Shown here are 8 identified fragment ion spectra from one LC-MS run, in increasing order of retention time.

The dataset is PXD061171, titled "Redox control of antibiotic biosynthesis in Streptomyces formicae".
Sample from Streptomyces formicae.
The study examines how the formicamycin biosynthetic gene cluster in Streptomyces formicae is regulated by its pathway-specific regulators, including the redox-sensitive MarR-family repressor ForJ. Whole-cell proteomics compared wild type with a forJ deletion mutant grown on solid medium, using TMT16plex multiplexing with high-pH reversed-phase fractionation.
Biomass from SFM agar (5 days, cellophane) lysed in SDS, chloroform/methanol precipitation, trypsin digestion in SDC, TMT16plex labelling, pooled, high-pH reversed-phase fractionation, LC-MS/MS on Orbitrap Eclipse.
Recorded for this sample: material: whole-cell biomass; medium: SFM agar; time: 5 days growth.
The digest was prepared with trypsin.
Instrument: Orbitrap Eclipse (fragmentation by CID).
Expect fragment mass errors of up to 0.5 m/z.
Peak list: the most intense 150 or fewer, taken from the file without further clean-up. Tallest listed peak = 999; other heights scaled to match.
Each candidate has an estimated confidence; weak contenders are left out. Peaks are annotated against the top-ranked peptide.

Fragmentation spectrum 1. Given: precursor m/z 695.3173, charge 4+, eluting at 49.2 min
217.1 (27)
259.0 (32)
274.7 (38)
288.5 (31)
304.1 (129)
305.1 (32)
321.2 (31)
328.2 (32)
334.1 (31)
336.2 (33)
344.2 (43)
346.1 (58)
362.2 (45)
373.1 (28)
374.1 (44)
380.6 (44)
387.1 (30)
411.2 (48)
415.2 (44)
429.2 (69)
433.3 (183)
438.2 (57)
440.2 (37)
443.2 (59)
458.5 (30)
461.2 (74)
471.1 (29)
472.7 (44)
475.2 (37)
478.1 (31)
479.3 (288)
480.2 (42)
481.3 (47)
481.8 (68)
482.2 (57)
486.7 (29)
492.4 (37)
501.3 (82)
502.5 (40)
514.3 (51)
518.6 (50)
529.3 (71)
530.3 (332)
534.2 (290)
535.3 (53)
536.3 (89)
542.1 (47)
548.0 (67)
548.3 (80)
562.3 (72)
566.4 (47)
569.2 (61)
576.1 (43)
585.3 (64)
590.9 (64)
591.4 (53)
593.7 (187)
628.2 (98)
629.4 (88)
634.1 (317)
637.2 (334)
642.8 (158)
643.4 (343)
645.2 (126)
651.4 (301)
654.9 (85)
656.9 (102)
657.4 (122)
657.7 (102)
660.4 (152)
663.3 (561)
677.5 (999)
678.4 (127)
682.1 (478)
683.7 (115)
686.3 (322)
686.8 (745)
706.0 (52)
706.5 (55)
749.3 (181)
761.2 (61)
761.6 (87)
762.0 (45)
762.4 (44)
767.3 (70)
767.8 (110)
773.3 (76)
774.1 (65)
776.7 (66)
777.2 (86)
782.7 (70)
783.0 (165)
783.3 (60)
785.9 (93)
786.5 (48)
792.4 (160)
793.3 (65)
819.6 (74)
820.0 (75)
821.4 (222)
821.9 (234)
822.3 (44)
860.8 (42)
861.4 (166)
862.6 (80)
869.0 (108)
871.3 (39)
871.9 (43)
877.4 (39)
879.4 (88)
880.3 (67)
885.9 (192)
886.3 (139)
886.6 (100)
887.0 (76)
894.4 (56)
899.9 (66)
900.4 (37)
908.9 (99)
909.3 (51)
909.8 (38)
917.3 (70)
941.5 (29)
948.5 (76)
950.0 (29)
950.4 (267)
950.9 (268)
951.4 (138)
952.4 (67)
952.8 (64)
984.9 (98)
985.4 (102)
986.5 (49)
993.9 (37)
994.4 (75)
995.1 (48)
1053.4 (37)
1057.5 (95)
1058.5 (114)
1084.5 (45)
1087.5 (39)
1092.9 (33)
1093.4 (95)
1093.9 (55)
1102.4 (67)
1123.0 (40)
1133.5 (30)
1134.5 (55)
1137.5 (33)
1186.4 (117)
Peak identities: 304.1 -> y2, 433.3 -> y3, 534.2 -> y4, 663.3 -> y5, 792.4 -> y6, 879.4 -> y7, 1137.5 -> y9, 908.9 -> y16(2+), 479.3 -> b2, 1134.5 -> b9, 785.9 -> b13(2+), 821.4 -> b14(2+), 885.9 -> b15(2+), 950.4 -> b16(2+), 1058.5 -> b18(2+), 415.2 -> y3-H2O, 861.4 -> y7-H2O, 984.9 -> b17-H2O(2+), 645.2 -> y5-H2O or y11-H2O(2+), 480.2 -> b2+i, 535.3 -> y4+i, 793.3 -> y6+i
Ranked matches: {"[TMTpro]-SSPPSDSGDVTHVAEESEETEER": 0.99}

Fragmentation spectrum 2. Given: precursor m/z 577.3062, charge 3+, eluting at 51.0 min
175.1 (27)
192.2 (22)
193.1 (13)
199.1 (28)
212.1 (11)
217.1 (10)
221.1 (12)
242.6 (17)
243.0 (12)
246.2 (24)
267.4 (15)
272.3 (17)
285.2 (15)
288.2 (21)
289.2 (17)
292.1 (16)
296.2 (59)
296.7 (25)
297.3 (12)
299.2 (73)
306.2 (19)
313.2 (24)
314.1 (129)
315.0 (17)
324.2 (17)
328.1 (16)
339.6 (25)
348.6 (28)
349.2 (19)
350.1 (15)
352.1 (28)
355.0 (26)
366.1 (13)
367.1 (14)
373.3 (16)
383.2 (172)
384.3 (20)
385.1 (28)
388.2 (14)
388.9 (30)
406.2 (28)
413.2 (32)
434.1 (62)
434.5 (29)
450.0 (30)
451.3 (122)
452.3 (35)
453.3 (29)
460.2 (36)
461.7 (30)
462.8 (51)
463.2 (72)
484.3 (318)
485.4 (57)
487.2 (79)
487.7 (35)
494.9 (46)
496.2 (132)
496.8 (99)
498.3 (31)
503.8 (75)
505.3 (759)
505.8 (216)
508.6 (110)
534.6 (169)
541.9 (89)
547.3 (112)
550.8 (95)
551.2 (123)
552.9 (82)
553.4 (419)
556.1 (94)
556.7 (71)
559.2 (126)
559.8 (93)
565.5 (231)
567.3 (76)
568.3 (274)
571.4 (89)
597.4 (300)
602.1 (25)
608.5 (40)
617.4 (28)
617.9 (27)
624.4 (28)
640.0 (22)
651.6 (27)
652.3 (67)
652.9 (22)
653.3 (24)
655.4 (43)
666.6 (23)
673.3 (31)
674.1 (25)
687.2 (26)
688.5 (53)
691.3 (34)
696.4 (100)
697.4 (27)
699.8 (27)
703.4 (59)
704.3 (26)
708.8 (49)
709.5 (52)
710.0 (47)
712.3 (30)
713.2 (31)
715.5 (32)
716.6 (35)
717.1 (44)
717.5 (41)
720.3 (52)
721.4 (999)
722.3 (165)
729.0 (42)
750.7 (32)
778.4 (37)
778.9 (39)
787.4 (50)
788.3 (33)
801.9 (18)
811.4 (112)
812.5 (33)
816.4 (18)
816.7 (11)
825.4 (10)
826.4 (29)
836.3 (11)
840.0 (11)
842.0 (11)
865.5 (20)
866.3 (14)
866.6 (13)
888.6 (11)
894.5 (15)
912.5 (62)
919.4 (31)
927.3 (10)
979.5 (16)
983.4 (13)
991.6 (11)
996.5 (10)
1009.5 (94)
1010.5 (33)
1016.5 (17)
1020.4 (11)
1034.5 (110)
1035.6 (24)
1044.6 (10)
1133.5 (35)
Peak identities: 175.1 -> y1, 246.2 -> y2, 383.2 -> y3, 484.3 -> y4, 597.4 -> y5, 696.4 -> y6, 811.4 -> y7, 912.5 -> y8, 1009.5 -> y9, 721.4 -> b4, 919.4 -> b6, 1034.5 -> b7, 1133.5 -> b8, 496.2 -> y9-H2O(2+), 703.4 -> b4-H2O, 451.3 -> b6-H2O(2+), 505.3 -> b2 or y9(2+), 571.4 -> precursor-H2O(3+), 384.3 -> y3+i, 485.4 -> y4+i, 697.4 -> y6+i, 704.3 -> b4-H2O+i, 722.3 -> b4+i, 812.5 -> y7+i, 1010.5 -> y9+i, 1035.6 -> b7+i
Ranked matches: {"[TMTpro]-EASEPTDVLTHAR": 0.99}

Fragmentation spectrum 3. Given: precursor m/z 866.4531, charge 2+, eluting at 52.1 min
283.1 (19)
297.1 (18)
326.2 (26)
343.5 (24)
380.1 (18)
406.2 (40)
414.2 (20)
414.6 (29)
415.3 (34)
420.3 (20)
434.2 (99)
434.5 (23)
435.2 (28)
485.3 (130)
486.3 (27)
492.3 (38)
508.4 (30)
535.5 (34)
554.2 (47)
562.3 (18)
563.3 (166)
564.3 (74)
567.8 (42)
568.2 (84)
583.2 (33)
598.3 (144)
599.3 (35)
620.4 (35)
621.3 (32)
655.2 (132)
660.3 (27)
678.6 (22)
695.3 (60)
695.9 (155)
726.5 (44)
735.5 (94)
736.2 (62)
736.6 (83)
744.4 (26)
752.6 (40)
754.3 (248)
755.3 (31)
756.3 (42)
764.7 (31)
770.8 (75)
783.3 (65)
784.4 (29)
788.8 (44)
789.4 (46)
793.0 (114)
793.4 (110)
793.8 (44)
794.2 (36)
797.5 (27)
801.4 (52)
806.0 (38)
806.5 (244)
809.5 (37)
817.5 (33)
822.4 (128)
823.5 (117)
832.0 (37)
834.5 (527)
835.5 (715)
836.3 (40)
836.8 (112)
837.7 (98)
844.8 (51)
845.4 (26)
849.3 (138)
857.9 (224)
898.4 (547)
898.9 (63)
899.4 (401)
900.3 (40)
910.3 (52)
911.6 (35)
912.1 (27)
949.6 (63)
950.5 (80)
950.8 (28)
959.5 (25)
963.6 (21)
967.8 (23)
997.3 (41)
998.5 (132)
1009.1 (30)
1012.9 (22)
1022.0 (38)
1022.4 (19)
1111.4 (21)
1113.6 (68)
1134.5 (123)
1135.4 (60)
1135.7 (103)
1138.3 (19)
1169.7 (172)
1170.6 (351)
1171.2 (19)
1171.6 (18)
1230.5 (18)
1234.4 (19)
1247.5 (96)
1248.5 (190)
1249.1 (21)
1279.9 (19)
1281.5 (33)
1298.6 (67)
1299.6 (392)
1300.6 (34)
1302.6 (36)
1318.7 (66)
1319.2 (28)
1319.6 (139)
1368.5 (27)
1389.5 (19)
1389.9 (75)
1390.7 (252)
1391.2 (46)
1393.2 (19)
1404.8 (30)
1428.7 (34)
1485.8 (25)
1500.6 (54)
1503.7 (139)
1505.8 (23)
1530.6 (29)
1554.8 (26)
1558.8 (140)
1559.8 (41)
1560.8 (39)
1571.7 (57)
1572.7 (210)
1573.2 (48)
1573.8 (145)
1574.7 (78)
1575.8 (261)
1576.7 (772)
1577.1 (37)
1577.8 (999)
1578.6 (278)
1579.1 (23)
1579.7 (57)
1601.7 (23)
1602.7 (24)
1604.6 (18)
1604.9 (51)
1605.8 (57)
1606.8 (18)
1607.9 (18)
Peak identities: 414.2 -> y4, 485.3 -> y5, 598.3 -> y6, 735.5 -> y7, 834.5 -> y8, 949.6 -> y9, 1169.7 -> y11, 1298.6 -> y12, 434.2 -> b1, 563.3 -> b2, 620.4 -> b3, 783.3 -> b4, 898.4 -> b5, 1134.5 -> b7, 1247.5 -> b8, 1318.7 -> b9, 326.2 -> y3-NH3, 817.5 -> y8-NH3, 406.2 -> a1, 486.3 -> y5+i, 564.3 -> b2+i, 599.3 -> y6+i, 784.4 -> b4+i, 1135.4 -> b7+i
Ranked matches: {"[TMTpro]-EEGYDVHIAAPAR": 0.99}

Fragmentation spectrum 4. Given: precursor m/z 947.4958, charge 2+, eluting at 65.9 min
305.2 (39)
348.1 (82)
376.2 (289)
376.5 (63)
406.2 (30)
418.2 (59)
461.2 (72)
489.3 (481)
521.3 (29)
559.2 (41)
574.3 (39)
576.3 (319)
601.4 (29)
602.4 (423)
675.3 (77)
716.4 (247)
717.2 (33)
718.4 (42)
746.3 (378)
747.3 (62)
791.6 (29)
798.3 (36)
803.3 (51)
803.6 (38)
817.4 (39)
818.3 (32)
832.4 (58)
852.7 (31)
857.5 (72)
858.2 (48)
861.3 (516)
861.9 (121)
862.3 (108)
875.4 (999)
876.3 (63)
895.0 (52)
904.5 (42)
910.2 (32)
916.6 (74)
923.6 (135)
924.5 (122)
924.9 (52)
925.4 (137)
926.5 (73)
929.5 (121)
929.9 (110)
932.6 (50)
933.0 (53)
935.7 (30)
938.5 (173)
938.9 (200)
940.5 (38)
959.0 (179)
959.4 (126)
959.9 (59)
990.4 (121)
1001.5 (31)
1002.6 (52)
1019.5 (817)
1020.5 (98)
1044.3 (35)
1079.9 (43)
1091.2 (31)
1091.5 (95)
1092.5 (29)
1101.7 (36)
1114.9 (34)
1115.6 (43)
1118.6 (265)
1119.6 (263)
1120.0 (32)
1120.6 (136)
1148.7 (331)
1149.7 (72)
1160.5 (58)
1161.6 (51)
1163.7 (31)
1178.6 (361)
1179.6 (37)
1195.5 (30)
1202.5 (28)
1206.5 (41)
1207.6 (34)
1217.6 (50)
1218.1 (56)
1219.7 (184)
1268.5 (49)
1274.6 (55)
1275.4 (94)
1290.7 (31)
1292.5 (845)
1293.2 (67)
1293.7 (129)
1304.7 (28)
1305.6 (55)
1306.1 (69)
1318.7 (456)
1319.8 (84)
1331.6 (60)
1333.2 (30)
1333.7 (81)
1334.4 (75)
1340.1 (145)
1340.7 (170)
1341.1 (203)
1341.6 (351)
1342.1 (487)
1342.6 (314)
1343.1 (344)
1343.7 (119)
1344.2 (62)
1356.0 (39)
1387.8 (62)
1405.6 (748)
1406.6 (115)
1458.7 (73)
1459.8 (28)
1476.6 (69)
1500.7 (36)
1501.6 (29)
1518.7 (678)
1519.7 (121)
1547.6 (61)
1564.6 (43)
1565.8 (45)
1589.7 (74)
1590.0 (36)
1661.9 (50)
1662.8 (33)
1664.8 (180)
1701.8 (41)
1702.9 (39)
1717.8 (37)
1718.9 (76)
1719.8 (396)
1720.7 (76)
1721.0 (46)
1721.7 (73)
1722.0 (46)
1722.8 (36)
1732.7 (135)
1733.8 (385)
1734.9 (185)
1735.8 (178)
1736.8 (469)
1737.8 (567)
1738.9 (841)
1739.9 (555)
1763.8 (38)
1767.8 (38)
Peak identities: 418.2 -> y4, 576.3 -> y6, 675.3 -> y7, 746.3 -> y8, 875.4 -> y9, 990.4 -> y10, 1091.5 -> y11, 1178.6 -> y12, 1292.5 -> y13, 1405.6 -> y14, 1518.7 -> y15, 376.2 -> b1, 602.4 -> b3, 716.4 -> b4, 803.6 -> b5, 904.5 -> b6, 1019.5 -> b7, 1148.7 -> b8, 1219.7 -> b9, 1318.7 -> b10, 1719.8 -> b15, 857.5 -> y9-H2O, 1160.5 -> y12-H2O, 1274.6 -> y13-H2O, 1275.4 -> y13-NH3, 1500.7 -> y15-H2O, 1001.5 -> b7-H2O, 1002.6 -> b7-NH3, 1202.5 -> b9-NH3, 1458.7 -> b12-H2O, 1701.8 -> b15-H2O, 348.1 -> a1, 574.3 -> a3, 1290.7 -> a10, 489.3 -> y5 or b2, 938.5 -> precursor-H2O(2+), 717.2 -> b4+i, 747.3 -> y8+i, 876.3 -> y9+i, 1020.5 -> b7+i, 1092.5 -> y11+i, 1149.7 -> b8+i, 1161.6 -> y12-H2O+i, 1179.6 -> y12+i, 1319.8 -> b10+i, 1406.6 -> y14+i, 1519.7 -> y15+i, 1720.7 -> b15+i
Ranked matches: {"[TMTpro]-ALLNSTDEAVSAAGDR": 0.99}

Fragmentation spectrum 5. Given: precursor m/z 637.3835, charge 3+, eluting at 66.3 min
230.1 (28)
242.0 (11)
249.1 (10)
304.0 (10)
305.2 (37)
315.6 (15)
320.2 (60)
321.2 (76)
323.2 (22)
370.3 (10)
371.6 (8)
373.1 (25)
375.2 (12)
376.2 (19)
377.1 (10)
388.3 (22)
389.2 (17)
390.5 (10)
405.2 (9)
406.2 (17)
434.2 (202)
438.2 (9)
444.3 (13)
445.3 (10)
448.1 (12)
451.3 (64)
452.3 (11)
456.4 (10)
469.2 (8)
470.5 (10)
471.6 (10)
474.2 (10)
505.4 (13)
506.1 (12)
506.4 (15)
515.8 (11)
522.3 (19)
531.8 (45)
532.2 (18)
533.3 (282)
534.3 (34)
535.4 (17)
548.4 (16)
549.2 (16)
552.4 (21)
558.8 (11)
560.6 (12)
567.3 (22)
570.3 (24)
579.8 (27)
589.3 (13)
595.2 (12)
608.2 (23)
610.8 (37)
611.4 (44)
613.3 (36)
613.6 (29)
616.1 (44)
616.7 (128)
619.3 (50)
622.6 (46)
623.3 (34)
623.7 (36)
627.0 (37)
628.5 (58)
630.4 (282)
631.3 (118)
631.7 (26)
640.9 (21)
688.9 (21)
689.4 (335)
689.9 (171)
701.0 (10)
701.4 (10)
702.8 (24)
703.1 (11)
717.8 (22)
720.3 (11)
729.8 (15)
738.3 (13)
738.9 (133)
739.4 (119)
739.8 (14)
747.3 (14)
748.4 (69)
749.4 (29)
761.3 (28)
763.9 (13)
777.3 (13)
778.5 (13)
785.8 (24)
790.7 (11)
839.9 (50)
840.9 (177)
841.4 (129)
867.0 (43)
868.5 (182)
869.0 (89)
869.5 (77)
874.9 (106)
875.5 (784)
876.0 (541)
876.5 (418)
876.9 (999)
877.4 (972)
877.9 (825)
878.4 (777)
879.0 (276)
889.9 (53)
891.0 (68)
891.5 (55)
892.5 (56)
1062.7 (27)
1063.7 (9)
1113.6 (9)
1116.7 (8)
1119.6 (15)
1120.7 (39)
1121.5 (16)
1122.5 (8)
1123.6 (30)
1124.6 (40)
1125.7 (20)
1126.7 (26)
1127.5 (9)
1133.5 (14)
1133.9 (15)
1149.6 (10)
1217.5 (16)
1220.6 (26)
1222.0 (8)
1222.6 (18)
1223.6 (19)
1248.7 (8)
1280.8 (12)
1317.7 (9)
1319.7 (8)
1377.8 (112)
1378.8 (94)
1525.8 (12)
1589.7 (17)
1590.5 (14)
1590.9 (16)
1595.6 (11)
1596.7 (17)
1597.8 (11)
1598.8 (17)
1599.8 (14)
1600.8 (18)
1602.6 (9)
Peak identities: 1062.7 -> y7, 531.8 -> y7(2+), 567.3 -> y8(2+), 738.9 -> y11(2+), 434.2 -> b1, 717.8 -> b8(2+), 761.3 -> b9(2+), 868.5 -> b11(2+), 533.3 -> y5 or b2, 630.4 -> y6 or b3, 689.4 -> y10(2+) or b7(2+), 1377.8 -> y10 or b7, 1063.7 -> y7+i
Ranked matches: {"[TMTpro]-EVPFAK[TMTpro]PGSLTR": 0.90}

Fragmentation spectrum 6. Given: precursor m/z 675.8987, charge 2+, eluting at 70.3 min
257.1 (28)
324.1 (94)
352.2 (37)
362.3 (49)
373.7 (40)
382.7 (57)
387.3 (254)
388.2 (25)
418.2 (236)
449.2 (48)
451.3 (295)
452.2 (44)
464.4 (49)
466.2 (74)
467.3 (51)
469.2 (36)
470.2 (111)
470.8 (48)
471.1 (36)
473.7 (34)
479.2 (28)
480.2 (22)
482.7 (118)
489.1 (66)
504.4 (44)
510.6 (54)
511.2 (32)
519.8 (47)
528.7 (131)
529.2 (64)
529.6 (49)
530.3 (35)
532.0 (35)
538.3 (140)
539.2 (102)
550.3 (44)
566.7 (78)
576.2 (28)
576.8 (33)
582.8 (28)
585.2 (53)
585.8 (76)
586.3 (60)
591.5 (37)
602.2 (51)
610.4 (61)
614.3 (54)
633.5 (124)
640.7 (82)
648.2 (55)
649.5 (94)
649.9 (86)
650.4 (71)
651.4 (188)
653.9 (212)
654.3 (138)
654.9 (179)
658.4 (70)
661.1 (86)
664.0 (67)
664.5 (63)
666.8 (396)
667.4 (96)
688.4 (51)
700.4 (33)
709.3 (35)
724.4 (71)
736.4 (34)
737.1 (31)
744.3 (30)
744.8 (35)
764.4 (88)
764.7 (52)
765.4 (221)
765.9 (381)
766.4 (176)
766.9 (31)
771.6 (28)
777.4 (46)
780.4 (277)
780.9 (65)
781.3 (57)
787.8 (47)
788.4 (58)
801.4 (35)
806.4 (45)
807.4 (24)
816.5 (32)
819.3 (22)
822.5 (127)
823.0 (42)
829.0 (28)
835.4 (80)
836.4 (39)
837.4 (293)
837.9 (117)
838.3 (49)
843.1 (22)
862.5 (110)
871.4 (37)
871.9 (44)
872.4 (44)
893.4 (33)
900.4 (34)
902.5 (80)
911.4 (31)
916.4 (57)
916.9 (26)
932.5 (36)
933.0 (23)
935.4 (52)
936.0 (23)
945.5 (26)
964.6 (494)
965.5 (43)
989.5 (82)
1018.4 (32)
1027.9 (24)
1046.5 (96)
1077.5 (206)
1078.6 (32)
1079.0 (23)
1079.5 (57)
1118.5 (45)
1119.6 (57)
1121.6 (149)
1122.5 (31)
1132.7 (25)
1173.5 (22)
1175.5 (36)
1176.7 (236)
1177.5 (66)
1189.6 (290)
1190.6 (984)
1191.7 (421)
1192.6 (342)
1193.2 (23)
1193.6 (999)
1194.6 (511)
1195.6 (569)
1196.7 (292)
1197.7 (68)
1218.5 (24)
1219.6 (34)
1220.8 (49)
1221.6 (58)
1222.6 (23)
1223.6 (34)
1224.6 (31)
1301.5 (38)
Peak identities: 387.3 -> y3, 700.4 -> y6, 801.4 -> y7, 902.5 -> y8, 989.5 -> y9, 362.3 -> b1, 550.3 -> b3, 651.4 -> b4, 764.4 -> b5, 835.4 -> b6, 964.6 -> b7, 1077.5 -> b8, 1176.7 -> b9, 633.5 -> b4-H2O, 666.8 -> precursor-H2O(2+), 388.2 -> y3+i, 836.4 -> b6+i, 965.5 -> b7+i, 1078.6 -> b8+i, 1177.5 -> b9+i
Ranked matches: {"[TMTpro]-GSTTLAELVR": 0.99}

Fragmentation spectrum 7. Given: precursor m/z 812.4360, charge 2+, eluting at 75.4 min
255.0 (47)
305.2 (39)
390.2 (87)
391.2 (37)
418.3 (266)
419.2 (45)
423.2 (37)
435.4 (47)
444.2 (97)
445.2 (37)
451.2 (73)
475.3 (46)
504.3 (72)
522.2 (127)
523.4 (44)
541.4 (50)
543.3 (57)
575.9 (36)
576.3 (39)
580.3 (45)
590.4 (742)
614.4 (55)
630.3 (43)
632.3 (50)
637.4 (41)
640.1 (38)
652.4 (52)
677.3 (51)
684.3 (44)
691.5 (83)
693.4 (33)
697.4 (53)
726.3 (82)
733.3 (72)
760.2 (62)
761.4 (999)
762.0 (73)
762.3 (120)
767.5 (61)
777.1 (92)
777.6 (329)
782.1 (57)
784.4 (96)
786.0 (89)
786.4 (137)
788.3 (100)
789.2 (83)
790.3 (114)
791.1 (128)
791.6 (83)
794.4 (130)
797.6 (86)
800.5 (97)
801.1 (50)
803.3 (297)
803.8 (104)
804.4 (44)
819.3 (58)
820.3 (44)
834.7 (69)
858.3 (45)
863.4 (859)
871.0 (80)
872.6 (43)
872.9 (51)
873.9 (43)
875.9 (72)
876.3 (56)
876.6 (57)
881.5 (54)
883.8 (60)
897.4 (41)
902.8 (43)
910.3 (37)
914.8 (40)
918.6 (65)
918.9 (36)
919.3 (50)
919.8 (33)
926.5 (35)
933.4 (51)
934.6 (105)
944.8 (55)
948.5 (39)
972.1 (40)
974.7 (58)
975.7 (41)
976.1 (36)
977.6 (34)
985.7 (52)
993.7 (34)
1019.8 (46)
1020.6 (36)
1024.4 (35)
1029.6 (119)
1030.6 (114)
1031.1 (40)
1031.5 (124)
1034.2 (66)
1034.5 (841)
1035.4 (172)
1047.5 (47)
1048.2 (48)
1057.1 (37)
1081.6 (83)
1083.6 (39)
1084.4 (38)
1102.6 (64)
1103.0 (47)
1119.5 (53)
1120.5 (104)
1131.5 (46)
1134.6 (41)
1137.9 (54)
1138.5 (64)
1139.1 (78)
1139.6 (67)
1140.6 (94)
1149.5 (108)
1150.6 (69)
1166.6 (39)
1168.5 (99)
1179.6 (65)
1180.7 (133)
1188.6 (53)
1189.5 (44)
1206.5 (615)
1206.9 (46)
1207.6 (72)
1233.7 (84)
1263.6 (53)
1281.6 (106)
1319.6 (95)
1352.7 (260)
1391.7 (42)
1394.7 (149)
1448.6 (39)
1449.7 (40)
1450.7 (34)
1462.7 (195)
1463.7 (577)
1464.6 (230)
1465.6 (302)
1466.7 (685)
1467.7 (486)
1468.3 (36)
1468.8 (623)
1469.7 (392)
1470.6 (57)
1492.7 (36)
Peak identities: 543.3 -> y5, 761.4 -> y7, 933.4 -> y9, 1034.5 -> y10, 1149.5 -> y11, 1206.5 -> y12, 418.3 -> b1, 475.3 -> b2, 590.4 -> b3, 691.5 -> b4, 863.4 -> b6, 1081.6 -> b8, 1168.5 -> b9, 1281.6 -> b10, 1352.7 -> b11, 1449.7 -> b12, 1188.6 -> y12-H2O, 1263.6 -> b10-H2O, 390.2 -> a1, 1140.6 -> a9, 803.3 -> precursor-H2O(2+), 419.2 -> b1+i, 1035.4 -> y10+i, 1450.7 -> b12+i
Ranked matches: {"[TMTpro]-LGDTGDFASLAPR": 0.99}

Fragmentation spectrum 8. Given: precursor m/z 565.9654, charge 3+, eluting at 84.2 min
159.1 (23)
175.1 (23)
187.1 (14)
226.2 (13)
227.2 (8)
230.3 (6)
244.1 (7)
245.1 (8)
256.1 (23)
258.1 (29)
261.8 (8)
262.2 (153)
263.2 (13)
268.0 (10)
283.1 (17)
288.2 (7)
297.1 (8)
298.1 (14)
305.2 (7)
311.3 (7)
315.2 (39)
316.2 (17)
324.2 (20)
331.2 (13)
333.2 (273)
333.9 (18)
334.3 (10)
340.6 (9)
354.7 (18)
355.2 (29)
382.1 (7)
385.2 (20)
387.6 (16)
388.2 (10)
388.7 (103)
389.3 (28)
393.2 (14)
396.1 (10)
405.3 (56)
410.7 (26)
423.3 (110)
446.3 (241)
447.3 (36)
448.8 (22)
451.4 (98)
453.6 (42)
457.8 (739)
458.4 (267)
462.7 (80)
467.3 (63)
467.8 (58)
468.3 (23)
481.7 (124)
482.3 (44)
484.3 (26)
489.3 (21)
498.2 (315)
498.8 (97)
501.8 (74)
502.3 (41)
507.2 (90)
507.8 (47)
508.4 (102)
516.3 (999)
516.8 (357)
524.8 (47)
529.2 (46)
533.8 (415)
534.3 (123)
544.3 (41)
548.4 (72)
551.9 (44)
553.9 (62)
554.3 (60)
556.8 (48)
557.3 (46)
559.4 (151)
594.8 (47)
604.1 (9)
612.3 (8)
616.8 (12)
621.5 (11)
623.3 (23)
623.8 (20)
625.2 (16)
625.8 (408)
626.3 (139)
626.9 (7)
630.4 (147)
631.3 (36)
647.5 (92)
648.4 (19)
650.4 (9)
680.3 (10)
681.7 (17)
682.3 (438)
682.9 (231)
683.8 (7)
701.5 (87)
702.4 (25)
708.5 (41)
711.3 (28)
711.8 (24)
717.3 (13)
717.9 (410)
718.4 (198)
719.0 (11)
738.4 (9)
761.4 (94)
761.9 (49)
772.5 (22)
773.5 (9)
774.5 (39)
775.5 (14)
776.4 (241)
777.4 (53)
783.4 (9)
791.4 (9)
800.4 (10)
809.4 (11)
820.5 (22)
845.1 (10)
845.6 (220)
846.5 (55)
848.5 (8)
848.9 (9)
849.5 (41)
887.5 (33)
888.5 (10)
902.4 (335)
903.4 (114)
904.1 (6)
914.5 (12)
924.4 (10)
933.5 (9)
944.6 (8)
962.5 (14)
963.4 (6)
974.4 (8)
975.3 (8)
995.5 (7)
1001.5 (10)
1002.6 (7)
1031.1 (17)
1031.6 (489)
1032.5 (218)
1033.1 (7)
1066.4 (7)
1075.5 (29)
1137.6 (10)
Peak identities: 175.1 -> y1, 262.2 -> y2, 333.2 -> y3, 446.3 -> y4, 559.4 -> y5, 630.4 -> y6, 701.5 -> y7, 772.5 -> y8, 887.5 -> y9, 708.5 -> b3, 498.2 -> b6(2+), 533.8 -> b7(2+), 625.8 -> b9(2+), 682.3 -> b10(2+), 717.9 -> b11(2+), 761.4 -> b12(2+), 315.2 -> y3-H2O, 489.3 -> b6-H2O(2+), 159.1 -> immonium W, 447.3 -> y4+i, 631.3 -> y6+i, 702.4 -> y7+i, 773.5 -> y8+i, 888.5 -> y9+i
Ranked matches: {"[TMTpro]-GC[Carbamidomethyl]WTDAAALLASR": 0.90}